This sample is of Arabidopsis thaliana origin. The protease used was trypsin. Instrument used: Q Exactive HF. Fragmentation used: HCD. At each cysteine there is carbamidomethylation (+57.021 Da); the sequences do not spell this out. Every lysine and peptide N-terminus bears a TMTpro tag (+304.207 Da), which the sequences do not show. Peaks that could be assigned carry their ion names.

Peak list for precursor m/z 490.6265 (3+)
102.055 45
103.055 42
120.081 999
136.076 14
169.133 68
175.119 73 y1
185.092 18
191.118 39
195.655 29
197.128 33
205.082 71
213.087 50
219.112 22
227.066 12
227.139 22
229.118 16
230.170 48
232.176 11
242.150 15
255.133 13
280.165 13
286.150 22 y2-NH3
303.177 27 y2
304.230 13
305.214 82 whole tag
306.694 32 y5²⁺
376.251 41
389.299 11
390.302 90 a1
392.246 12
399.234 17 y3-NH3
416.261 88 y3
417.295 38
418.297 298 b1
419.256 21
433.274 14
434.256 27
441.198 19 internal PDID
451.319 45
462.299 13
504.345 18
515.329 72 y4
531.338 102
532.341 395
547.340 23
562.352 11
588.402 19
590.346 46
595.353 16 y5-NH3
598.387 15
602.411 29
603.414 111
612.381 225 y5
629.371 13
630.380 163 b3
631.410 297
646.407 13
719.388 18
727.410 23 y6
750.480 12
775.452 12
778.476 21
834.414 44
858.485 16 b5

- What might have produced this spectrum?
  LPDIDPVLQR
Certainty: very strong

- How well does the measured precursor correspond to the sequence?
  Expected m/z 490.6264; deviation +0.2 ppm.

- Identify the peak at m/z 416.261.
  m/z 416.261 is labelled y3, which refers to the last 3 residues (LQR), charge 1+.

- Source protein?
  DExH-box ATP-dependent RNA helicase DExH15 chloroplastic (ISE2, B9DFG3), residues 1143 to 1152 (other genes whose proteins hold it: 3).

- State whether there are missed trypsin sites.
  None.